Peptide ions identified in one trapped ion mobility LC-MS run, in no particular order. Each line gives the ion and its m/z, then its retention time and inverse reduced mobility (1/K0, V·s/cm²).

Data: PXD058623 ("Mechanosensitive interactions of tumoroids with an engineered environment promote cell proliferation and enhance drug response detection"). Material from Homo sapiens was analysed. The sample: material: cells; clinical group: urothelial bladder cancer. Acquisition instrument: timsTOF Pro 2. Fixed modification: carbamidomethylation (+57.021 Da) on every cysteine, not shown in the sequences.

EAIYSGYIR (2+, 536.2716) RT 23.5 min; 1/K0 = 0.848
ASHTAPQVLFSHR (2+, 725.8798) RT 15.1 min; 1/K0 = 0.992
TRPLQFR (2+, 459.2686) RT 12.2 min; 1/K0 = 0.796
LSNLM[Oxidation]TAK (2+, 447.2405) RT 9.0 min; 1/K0 = 0.785
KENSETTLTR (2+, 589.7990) RT 6.3 min; 1/K0 = 0.841
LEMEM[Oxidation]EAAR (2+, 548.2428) RT 11.9 min; 1/K0 = 0.839
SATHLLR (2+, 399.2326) RT 8.5 min; 1/K0 = 0.758
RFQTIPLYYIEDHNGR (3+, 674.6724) RT 30.9 min; 1/K0 = 0.914
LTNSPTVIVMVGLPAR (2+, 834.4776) RT 36.9 min; 1/K0 = 1.048
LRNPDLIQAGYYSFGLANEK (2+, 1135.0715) RT 34.0 min; 1/K0 = 1.234
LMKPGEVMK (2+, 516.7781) RT 13.0 min; 1/K0 = 0.831
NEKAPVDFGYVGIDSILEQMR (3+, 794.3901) RT 41.9 min; 1/K0 = 1.017
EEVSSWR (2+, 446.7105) RT 12.9 min; 1/K0 = 0.757
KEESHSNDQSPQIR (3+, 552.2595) RT 5.8 min; 1/K0 = 0.793
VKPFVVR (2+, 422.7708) RT 14.0 min; 1/K0 = 0.765
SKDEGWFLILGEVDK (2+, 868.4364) RT 40.2 min; 1/K0 = 1.074
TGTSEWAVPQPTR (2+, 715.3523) RT 22.4 min; 1/K0 = 0.941
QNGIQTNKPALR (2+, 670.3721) RT 9.6 min; 1/K0 = 0.929
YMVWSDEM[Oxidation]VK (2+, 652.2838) RT 25.6 min; 1/K0 = 0.916
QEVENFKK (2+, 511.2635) RT 7.2 min; 1/K0 = 0.803
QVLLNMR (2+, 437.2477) RT 21.9 min; 1/K0 = 0.786
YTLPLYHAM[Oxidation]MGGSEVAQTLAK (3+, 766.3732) RT 34.8 min; 1/K0 = 1.004
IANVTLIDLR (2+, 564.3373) RT 33.1 min; 1/K0 = 0.879
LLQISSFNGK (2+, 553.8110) RT 27.3 min; 1/K0 = 0.857
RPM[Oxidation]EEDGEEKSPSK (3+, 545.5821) RT 4.9 min; 1/K0 = 0.777
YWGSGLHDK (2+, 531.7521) RT 12.8 min; 1/K0 = 0.836
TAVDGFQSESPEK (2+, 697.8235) RT 15.2 min; 1/K0 = 0.935
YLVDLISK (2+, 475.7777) RT 31.7 min; 1/K0 = 0.813
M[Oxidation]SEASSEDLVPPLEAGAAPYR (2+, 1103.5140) RT 31.0 min; 1/K0 = 1.230
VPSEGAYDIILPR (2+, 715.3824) RT 32.9 min; 1/K0 = 0.988
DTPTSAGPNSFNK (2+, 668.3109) RT 12.3 min; 1/K0 = 0.908
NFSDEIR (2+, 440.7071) RT 16.2 min; 1/K0 = 0.785
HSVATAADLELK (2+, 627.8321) RT 17.8 min; 1/K0 = 0.927
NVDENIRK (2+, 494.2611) RT 6.4 min; 1/K0 = 0.789
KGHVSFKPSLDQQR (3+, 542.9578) RT 10.8 min; 1/K0 = 0.805
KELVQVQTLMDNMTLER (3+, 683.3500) RT 35.1 min; 1/K0 = 0.877
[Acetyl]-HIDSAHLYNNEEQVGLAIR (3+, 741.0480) RT 28.4 min; 1/K0 = 0.964
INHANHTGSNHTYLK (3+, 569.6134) RT 6.2 min; 1/K0 = 0.818
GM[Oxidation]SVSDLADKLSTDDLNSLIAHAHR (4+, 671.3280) RT 34.4 min; 1/K0 = 0.858
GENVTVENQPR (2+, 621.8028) RT 9.4 min; 1/K0 = 0.911
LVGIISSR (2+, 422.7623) RT 20.8 min; 1/K0 = 0.764
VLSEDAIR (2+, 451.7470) RT 14.8 min; 1/K0 = 0.806
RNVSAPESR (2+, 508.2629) RT 5.4 min; 1/K0 = 0.800
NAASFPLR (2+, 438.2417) RT 19.8 min; 1/K0 = 0.762
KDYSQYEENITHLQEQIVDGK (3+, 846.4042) RT 31.7 min; 1/K0 = 0.931
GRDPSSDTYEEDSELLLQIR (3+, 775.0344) RT 34.0 min; 1/K0 = 0.950
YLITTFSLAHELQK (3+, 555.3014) RT 34.1 min; 1/K0 = 0.856
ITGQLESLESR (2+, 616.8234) RT 20.3 min; 1/K0 = 0.908
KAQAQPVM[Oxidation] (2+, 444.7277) RT 5.5 min; 1/K0 = 0.757
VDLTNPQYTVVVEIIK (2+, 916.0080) RT 40.2 min; 1/K0 = 1.117
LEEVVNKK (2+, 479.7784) RT 6.9 min; 1/K0 = 0.798
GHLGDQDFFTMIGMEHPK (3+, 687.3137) RT 34.2 min; 1/K0 = 0.912
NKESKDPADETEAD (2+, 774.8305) RT 5.8 min; 1/K0 = 0.927
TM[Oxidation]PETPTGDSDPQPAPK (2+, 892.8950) RT 10.3 min; 1/K0 = 1.035
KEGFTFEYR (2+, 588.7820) RT 20.8 min; 1/K0 = 0.872